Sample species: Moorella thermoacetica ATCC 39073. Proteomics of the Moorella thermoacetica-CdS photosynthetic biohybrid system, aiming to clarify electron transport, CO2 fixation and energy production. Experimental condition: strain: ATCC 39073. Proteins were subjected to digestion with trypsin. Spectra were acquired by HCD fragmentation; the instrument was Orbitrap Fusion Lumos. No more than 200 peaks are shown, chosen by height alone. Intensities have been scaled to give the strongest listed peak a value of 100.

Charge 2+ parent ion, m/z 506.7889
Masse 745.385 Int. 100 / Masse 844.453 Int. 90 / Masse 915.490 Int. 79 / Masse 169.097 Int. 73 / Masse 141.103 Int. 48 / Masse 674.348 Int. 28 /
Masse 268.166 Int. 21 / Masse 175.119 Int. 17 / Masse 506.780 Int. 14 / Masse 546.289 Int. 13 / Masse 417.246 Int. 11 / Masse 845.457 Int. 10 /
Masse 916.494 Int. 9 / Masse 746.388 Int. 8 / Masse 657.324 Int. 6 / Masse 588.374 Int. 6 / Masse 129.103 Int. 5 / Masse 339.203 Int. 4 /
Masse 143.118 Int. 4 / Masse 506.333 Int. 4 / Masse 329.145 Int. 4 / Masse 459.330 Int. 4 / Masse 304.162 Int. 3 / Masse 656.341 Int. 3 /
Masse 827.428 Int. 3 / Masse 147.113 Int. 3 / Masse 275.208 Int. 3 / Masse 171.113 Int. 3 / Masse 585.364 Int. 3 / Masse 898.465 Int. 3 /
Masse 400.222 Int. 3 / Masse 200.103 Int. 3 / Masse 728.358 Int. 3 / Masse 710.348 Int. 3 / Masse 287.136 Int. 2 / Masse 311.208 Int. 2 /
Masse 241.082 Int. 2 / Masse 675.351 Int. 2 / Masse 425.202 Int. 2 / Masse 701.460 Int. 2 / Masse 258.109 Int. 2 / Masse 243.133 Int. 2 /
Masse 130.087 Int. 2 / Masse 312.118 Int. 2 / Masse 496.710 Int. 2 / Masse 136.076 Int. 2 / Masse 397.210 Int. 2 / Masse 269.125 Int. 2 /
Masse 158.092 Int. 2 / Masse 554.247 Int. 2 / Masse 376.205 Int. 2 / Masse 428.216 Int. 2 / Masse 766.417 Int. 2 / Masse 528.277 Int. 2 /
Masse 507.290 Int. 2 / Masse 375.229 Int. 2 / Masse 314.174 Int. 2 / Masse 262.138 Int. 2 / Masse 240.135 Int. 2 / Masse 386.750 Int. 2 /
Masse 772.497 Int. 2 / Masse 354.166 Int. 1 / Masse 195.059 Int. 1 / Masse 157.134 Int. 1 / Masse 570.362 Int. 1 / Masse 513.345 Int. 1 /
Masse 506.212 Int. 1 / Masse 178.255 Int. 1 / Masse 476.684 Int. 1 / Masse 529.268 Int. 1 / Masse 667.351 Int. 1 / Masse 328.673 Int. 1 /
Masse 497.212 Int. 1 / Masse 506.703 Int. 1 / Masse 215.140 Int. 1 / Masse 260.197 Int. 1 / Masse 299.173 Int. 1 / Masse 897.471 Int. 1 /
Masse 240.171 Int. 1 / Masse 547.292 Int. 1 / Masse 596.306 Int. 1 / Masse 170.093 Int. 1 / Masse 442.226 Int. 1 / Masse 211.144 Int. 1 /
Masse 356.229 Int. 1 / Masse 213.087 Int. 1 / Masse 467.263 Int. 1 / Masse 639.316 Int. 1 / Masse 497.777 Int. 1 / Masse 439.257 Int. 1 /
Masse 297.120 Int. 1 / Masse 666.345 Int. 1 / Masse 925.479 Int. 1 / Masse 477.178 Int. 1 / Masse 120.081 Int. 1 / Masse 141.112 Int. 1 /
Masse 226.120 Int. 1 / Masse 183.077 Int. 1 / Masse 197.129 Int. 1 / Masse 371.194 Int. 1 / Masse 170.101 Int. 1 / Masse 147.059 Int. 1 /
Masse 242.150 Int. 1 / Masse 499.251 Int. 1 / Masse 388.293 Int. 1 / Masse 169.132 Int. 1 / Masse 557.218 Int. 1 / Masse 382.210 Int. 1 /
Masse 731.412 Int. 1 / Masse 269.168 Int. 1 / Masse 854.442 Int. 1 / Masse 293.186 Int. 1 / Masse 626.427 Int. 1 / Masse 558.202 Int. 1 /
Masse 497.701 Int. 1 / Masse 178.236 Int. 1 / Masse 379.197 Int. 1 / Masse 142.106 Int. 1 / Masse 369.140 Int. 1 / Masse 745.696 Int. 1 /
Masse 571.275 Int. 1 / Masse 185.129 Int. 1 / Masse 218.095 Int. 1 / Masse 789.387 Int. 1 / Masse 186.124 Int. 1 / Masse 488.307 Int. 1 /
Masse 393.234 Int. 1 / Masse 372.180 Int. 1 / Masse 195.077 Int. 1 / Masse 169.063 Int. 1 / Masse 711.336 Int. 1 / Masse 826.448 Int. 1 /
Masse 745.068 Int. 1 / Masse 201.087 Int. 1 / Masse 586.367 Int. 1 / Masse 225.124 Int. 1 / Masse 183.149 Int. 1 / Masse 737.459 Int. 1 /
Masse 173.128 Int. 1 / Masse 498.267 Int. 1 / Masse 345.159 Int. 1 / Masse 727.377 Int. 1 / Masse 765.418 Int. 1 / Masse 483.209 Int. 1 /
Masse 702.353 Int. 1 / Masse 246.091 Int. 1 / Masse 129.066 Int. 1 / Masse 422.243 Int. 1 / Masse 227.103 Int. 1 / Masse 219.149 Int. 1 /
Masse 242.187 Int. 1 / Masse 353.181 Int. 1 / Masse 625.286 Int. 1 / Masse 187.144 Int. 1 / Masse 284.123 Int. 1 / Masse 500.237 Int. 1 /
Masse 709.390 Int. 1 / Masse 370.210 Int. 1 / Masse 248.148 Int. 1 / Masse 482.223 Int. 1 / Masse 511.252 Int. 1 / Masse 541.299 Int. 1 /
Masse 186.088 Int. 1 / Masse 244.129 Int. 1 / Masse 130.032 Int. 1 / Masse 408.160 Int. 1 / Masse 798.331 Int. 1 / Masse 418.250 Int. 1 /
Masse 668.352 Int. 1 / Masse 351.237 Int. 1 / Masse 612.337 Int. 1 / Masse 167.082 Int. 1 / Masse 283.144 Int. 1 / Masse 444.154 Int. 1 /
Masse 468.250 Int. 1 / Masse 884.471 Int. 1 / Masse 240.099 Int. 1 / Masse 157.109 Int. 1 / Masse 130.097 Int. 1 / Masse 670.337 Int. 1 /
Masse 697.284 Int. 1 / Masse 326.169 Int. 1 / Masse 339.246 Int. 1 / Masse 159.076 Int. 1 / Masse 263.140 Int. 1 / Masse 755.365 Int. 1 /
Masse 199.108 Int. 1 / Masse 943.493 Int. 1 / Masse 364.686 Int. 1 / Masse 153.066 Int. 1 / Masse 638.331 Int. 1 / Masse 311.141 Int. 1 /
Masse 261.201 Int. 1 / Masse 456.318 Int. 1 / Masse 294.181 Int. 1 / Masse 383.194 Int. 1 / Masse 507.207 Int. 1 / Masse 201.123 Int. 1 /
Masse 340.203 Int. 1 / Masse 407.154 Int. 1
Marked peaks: {"147.113": "y1 +K", "275.208": "y2 +K", "388.293": "y3 +I", "459.330": "y4 +A", "588.374": "y5 +E", "701.460": "y6 +L", "351.237": "y6++", "772.497": "y7 +A", "386.750": "y7++", "241.082": "b2 +(pyro)-QE", "312.118": "b3 +A", "425.202": "b4 +L", "554.247": "b5 +E", "625.286": "b6 +A", "129.103": "y1-H2O", "130.087": "y1-NH3", "570.362": "y5-H2O", "213.087": "a2", "284.123": "a3", "397.210": "a4", "497.777": "parent-H2O++"}
Possible sequences:
- (pyro)-QEALEAIKK, probability 90%
Molecular formula: C45H77N11O15
Theoretical neutral mass: 1011.5601 Da
Error: +3.1 ppm
Explained intensity: 6%
Bonds covered: 7 of 8
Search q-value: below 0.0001
Order not fixed by the main ion series: Q1-E2